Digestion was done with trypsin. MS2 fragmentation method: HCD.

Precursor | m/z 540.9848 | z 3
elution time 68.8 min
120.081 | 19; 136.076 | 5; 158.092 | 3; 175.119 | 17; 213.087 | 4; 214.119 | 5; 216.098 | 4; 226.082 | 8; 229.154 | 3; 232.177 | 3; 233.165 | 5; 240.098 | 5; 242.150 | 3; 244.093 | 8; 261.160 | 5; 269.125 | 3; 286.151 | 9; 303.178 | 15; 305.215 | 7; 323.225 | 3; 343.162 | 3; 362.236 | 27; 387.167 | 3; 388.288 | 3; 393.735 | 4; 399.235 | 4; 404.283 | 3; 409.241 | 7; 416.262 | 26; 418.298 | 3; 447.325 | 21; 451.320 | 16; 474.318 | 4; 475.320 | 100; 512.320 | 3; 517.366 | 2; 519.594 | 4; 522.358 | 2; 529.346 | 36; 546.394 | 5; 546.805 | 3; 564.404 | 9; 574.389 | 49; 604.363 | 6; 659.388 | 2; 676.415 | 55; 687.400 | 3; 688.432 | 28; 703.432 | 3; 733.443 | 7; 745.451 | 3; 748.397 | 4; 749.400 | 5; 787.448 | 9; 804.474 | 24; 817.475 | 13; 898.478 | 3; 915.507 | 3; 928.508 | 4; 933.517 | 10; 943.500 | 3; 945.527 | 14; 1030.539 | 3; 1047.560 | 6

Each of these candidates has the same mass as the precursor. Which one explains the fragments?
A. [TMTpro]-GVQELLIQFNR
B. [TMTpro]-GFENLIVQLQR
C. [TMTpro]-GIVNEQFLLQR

Candidate C. Count the b and y ions that match: 2 for A, 4 for B and 14 for C.

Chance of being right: 0.99
Peak assignments:
120.081,F immonium
158.092,y1-NH3
175.119,y1
214.119,internal VN
216.098,internal NE-CO
226.082,internal NE-H2O
233.165,internal FL-CO
242.150,internal LQ
244.093,internal NE
261.160,internal FL
286.151,y2-NH3
303.178,y2
305.215,whole tag
343.162,internal VNE
362.236,b1
399.235,y3-NH3
416.262,y3
447.325,a2
475.320,b2
512.320,y4-NH3
529.346,y4
546.394,a3
574.389,b3
659.388,y5-NH3
676.415,y5
688.432,b4
787.448,y6-NH3
804.474,y6
817.475,b5
915.507,y7-H2O
928.508,b6-NH3
933.517,y7
945.527,b6
1030.539,y8-NH3
1047.560,y8